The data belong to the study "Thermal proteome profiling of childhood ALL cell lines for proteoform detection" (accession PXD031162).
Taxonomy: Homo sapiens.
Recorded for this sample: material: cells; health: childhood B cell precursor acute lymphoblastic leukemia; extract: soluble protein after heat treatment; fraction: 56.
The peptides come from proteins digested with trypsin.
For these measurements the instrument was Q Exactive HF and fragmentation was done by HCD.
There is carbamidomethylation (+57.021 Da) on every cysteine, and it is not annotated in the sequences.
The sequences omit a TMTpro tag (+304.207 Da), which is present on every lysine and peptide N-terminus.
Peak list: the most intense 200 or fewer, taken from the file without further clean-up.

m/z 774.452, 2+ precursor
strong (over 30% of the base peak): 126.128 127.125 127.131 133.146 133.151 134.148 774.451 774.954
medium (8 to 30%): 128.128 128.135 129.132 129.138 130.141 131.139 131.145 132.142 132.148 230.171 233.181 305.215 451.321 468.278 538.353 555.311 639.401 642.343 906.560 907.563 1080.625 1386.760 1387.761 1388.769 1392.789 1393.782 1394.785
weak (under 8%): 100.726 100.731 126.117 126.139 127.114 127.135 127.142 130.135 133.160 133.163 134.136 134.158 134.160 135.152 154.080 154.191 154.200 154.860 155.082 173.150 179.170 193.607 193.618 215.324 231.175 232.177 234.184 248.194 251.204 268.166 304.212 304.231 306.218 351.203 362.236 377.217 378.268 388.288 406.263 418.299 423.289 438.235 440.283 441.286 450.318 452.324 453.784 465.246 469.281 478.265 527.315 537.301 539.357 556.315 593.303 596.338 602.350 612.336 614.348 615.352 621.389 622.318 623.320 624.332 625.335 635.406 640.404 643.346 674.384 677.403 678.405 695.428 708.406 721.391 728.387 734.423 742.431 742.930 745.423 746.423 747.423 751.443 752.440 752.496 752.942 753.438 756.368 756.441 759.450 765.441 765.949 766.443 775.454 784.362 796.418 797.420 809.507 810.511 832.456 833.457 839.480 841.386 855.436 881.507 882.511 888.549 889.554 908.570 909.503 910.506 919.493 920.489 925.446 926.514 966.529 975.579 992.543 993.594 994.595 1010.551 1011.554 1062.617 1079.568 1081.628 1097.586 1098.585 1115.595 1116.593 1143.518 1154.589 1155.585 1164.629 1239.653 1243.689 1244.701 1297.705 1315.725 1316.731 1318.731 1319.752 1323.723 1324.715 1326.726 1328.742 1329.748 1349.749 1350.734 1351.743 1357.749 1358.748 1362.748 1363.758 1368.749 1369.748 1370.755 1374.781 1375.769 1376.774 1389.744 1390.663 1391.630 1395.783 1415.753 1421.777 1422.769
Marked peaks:
451.321 y1 +K
538.353 y2 +S
639.401 y3 +T
809.507 y5 +GL
906.560 y6 +P
453.784 y6²⁺
993.594 y7 +S
1080.625 y8 +S
468.278 b1 +Y
555.311 b2 +S
642.343 b3 +S
796.418 b5 +PG
909.503 b6 +L
1010.551 b7 +T
1097.586 b8 +S
621.389 y3-H2O
888.549 y6-H2O
975.579 y7-H2O
1062.617 y8-H2O
537.301 b2-H2O
624.332 b3-H2O
721.391 b4-H2O
992.543 b7-H2O
1079.568 b8-H2O
440.283 a1
527.315 a2
614.348 a3
881.507 a6
765.441 prec-H2O²⁺
774.451 prec²⁺
155.082 internal-PG
268.166 internal-PGL
305.215 tag ion
126.117 reporter ion
126.128 reporter ion
127.125 reporter ion
127.131 reporter ion
127.135 reporter ion
128.128 reporter ion
128.135 reporter ion
129.132 reporter ion
129.138 reporter ion
130.135 reporter ion
130.141 reporter ion
131.139 reporter ion
131.145 reporter ion
132.142 reporter ion
132.148 reporter ion
133.146 reporter ion
133.151 reporter ion
134.148 reporter ion
134.158 reporter ion
134.160 reporter ion
135.152 reporter ion
306.218 tag ion M+1
441.286 a1 M+1
452.324 y1 M+1
469.281 b1 M+1
539.357 y2 M+1
556.315 b2 M+1
615.352 a3 M+1
625.335 b3-H2O M+1
640.404 y3 M+1
643.346 b3 M+1
765.949 prec-H2O²⁺ M+1
774.954 prec²⁺ M+1
775.454 prec²⁺ M+2
797.420 b5 M+1
810.511 y5 M+1
882.511 a6 M+1
889.554 y6-H2O M+1
907.563 y6 M+1
908.570 y6 M+2
910.506 b6 M+1
994.595 y7 M+1
1011.554 b7 M+1
1081.628 y8 M+1
1098.585 b8 M+1
What it could be:
1. YSSPGLTSK, 99%
Modified residues: only the fixed ones
Calculated monoisotopic mass: 1546.8852 Da
Explained intensity: 80%
Cleavages seen: 8 of 8
From protein: Target of rapamycin complex 2 subunit MAPKAP1 (MAPKAP1, Q9BPZ7)